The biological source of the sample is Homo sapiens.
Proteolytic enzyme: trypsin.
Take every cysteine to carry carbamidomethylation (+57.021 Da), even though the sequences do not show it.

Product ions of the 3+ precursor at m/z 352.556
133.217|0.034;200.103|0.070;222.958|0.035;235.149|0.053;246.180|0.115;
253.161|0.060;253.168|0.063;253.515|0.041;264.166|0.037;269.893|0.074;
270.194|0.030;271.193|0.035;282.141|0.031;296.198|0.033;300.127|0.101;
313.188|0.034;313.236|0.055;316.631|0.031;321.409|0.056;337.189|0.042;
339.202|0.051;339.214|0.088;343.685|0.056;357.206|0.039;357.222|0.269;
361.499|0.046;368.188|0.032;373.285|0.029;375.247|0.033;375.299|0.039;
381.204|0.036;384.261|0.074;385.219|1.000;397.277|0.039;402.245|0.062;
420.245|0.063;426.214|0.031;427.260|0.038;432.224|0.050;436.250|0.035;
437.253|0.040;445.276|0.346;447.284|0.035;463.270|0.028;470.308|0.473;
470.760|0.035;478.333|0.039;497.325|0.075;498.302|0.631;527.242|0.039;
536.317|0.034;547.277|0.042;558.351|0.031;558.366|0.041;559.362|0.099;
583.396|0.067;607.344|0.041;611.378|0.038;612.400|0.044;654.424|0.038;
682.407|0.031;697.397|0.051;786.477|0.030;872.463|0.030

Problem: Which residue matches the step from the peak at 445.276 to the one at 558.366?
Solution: The match is leucine or isoleucine (L/I): gap 113.090, residue mass 113.084.

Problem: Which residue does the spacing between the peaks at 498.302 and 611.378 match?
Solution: The spacing comes out at 113.076. That corresponds to leucine or isoleucine (L/I), residue mass 113.084.

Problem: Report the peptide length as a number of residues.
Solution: Peptide length = 9 residues.

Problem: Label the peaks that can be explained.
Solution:
mz,ion
385.219,b3
498.302,b4
470.308,a4
445.276,y4
357.222,a3
246.180,y2
200.103,internal AQ
583.396,a5
253.168,b2-17
558.366,y5
611.378,b5
654.424,y6-17
313.188,internal LAQ
368.188,b3-17
270.194,b2
786.477,y7
463.270,y8-17^2

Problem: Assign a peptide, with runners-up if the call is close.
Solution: IRDILAQVK (95%)

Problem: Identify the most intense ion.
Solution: The ion observed at m/z 385.219 is b3. It represents the first 3 residues (IRD), charge 1+.

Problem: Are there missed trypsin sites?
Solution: 1, C-terminal to R2.

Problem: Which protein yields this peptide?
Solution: Insulin-like growth factor 2 mRNA-binding protein 1 (IGF2BP1, Q9NZI8), residues 553 to 561; the same sequence is also encoded elsewhere (other genes: 1).

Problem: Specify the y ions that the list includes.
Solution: y2, y4, y5 and y7.